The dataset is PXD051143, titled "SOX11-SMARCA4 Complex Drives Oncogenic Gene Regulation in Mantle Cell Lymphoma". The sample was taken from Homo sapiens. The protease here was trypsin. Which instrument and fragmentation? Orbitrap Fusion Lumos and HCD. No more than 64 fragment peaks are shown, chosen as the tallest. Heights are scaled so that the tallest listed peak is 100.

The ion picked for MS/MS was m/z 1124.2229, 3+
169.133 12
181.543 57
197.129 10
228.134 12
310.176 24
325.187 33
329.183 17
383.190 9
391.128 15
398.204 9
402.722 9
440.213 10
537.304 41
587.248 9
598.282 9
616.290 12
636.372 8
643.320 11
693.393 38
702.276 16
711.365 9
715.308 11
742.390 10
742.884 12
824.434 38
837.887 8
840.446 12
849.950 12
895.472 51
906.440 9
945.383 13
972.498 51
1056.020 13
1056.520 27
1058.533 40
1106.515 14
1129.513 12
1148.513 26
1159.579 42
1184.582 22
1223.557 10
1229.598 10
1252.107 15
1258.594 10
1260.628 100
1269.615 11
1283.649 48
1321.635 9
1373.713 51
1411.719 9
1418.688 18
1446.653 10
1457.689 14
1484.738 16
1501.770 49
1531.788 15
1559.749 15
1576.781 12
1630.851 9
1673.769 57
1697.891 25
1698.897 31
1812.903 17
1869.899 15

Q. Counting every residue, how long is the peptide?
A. Residue count: 31.

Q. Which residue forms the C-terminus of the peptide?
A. It is lysine (K).

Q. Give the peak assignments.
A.
ion	m/z
int(PV-CO)	169.133
int(PV)	197.129
b3	228.134
y2	310.176
int(PVQ)	325.187
b4	329.183
int(C[+71.0371]TD)	391.128
b5-H2O	398.204
int(DPVQ)	440.213
y4	537.304
int(PDVC[+71.0371]T)	587.248
b7-H2O	598.282
b7	616.290
y5	636.372
y6	693.393
int(PDVC[+71.0371]TD)	702.276
b8-H2O	711.365
y13-H2O^2+	742.390
y7	824.434
b9-NH3	840.446
y8	895.472
b10	972.498
b20^2+	1056.020
b20^2+ iso1	1056.520
y9	1058.533
y10	1159.579
b12	1184.582
b23-H2O^2+	1229.598
y11	1260.628
b13	1283.649
y23^2+	1321.635
y12	1373.713
b14	1457.689
y13-NH3	1484.738
y13	1501.770
b16	1673.769
y15	1697.891
y15 iso1	1698.897
y16	1812.903
b18	1869.899

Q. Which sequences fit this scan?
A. GAVTSEALKDPDVC[+71.0371]TDPVQLTTYAMGVNIYK
Conf.: strong, 90%
Also possible: none found

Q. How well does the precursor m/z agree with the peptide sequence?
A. The expected m/z is 1124.2230, making the error -0.1 ppm.

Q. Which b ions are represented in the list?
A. b3, b4, b7, b10, b12, b13, b14, b16, b18 and b20.

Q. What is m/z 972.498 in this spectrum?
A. Ion: b10. m/z: 972.498. Corresponds to the first 10 residues (GAVTSEALKD), charge 1+.

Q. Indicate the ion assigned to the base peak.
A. Identity of m/z 1260.628: y11 - the last 11 residues (TTYAMGVNIYK), charge 1+.